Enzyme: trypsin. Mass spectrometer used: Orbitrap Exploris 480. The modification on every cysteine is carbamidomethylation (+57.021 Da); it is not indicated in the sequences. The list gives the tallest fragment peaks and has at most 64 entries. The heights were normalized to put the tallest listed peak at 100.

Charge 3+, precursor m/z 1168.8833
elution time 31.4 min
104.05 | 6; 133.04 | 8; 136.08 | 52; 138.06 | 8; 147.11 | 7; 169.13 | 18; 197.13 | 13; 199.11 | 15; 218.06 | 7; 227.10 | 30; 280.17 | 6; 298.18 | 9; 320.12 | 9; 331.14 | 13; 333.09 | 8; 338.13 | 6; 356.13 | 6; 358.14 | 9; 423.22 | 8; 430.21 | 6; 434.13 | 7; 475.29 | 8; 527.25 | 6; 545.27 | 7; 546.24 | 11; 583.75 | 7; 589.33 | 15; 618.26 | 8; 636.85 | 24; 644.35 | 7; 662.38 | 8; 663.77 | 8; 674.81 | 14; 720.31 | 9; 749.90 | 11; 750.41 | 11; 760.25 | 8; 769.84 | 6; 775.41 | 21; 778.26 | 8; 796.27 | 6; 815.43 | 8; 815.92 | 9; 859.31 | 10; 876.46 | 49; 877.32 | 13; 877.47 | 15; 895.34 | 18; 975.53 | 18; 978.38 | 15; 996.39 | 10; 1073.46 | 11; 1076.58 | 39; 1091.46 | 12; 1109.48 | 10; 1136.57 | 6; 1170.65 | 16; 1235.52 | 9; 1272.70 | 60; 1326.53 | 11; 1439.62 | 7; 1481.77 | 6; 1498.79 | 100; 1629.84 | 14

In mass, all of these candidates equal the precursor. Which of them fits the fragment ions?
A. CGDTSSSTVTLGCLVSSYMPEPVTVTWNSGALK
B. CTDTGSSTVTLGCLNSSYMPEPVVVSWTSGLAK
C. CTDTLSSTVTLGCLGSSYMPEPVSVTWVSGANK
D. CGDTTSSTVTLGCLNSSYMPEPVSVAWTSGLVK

A; CGDTSSSTVTLGCLVSSYMPEPVTVTWNSGALK.

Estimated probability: 99%
Marked peaks: 147.11 is y1; 475.29 is y5; 589.33 is y6; 775.41 is y7; 876.46 is y8; 975.53 is y9; 1076.58 is y10; 1272.70 is y12; 636.85 is y12++; 1498.79 is y14; 749.90 is y14++; 1629.84 is y15; 218.06 is b2; 333.09 is b3; 434.13 is b4; 796.27 is b8; 895.34 is b9; 996.39 is b10; 1109.48 is b11; 1326.53 is b13; 1439.62 is b14; 1481.77 is y14-NH3; 778.26 is b8-H2O; 978.38 is b10-H2O; 1091.46 is b11-H2O; 133.04 is a1; 169.13 is internal PV-CO; 197.13 is internal PV; 199.11 is internal PE-CO; 227.10 is internal PE; 280.17 is internal PVT-H2O; 298.18 is internal PVT; 320.12 is internal SSY-H2O; 331.14 is internal LGC; 338.13 is internal SSY; 423.22 is internal PEPV; 430.21 is internal GCLV; 104.05 is imm. M; 136.08 is imm. Y; 750.41 is y14++ 13C